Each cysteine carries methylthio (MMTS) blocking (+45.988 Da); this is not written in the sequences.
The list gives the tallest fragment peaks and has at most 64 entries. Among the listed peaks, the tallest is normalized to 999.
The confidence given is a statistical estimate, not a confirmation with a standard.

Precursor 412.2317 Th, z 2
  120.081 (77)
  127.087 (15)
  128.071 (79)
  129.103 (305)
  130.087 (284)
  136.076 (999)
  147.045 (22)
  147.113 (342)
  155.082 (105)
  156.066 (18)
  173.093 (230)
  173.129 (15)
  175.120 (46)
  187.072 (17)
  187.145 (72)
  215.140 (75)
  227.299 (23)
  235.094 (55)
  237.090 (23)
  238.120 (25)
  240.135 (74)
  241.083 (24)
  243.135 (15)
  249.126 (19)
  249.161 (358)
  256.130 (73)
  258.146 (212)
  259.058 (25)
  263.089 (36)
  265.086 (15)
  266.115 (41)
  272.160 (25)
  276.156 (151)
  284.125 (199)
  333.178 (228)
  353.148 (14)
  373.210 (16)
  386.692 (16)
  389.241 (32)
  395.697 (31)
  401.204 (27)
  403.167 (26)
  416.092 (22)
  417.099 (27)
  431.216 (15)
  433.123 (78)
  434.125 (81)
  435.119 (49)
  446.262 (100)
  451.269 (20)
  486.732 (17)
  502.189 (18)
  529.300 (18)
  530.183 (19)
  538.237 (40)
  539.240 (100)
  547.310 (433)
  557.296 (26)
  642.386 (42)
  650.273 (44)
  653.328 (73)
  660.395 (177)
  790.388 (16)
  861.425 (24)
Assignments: 147.113: y1 +K | 276.156: y2 +E | 333.178: y3 +G | 446.262: y4 +I | 547.310: y5 +T | 660.395: y6 +L | 129.103: y1-18 | 130.087: y1-17 | 258.146: y2-18 | 529.300: y5-18 | 642.386: y6-18 | 249.161: a2 | 187.072: GE internal | 187.145: LT-28 internal | 215.140: LT internal | 272.160: TIG internal | 401.204: TIGE internal | 136.076: Y immonium
Peptide: YLTIGEK - 99%
Theoretical neutral mass: 822.4487 Da | Intensity explained: 65% | Order not fixed by the main ion series: none

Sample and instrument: This one is from Arabidopsis thaliana. The sample: strain: Col-0; material: seedlings, 7-day-old; extract: streptavidin pull-down of biotinylated proteins, on-bead trypsin digest. Protease for the digest: trypsin. Note that the data were acquired on Orbitrap Exploris 480 with HCD fragmentation.